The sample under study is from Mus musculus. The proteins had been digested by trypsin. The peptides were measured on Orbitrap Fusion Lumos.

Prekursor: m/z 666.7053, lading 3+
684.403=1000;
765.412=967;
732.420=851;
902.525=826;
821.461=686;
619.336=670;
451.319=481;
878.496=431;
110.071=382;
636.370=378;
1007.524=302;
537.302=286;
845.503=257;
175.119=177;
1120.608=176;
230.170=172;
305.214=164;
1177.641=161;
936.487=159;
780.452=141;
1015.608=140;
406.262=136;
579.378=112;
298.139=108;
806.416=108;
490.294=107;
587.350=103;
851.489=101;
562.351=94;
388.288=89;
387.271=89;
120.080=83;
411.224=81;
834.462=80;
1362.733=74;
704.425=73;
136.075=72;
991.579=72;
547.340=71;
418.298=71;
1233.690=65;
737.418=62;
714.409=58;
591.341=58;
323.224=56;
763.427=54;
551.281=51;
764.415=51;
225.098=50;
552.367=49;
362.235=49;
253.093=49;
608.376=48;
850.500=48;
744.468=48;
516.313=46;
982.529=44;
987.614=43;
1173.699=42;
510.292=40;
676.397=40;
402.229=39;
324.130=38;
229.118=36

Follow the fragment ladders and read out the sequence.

The precursor appears at m/z 666.7053 with charge 3+; its neutral mass is 1997.094 Da.

y ladder (C-terminus first), start = water + proton (19.018):
y1 175.119: +156.101 = R
y3 387.271: +212.152 = a mass that would fit L/I + V
y4 516.313: +129.042 = E
y5 587.350: +71.037 = A
y6 684.403: +97.053 = P
y7 821.461: +137.058 = H
y8 936.487: +115.026 = D
y9 1007.524: +71.037 = A
y10 1120.608: +113.084 = L/I
y11 1233.690: +113.082 = L/I
y12 1362.733: +129.043 = E
From the end of the y ladder to the whole peptide (MH+): 635.37 = residues not identified by this step

b ladder as read from the N-terminus, with a proton (1.007) as the base:
b1 406.262: +405.255 = T with the terminal +304.21
b2 537.302: +131.040 = M
b3 636.370: +99.068 = V
b4 765.412: +129.042 = E
b5 878.496: +113.084 = L/I
b6 991.579: +113.083 = L/I
b(n) 1177.641: +186.062 = a mass that would fit W, or A + D, or E + G

The steps fix [+304.2071]-TMVELLADHPAE[gap 212.152]R, where a mass stands for residues that they leave open. I and L are not distinguished.

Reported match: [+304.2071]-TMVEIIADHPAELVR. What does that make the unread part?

LV weighs 212.152, for the gap of 212.152.
Total: 1997.094 Da calculated, 1997.094 Da from the precursor.

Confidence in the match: 99%
Ion assignments: y1 175.12, y3 387.27, y4 516.31, y5 587.35, y6 684.40, y7 821.46, y8 936.49, y9 1007.52, y10 1120.61, y11 1233.69, y12 1362.73, b1 406.26, b2 537.30, b3 636.37, b4 765.41, b5 878.50, b6 991.58, b8 1177.64, b12^2 806.42, y7-H2O^2 402.23, a3 608.38, a4 737.42, a5 850.50, int(DH-CO) 225.10, int(VE) 229.12, int(DH) 253.09, int(PAE) 298.14, int(ADH) 324.13, int(PAEL) 411.22, int(PAELV) 510.29, immonium H 110.07, cleaved tag 305.21
Likely co-fragmented peptide: [+304.2071]-GQELIGLMANSQK[+304.2071]/3 at m/z 666.38, with y1 451.32, b2 490.29, y2 579.38, b3 619.34, b4 732.42, y4 780.45, b5 845.50, y5 851.49, b6 902.53, y6 982.53, b7 1015.61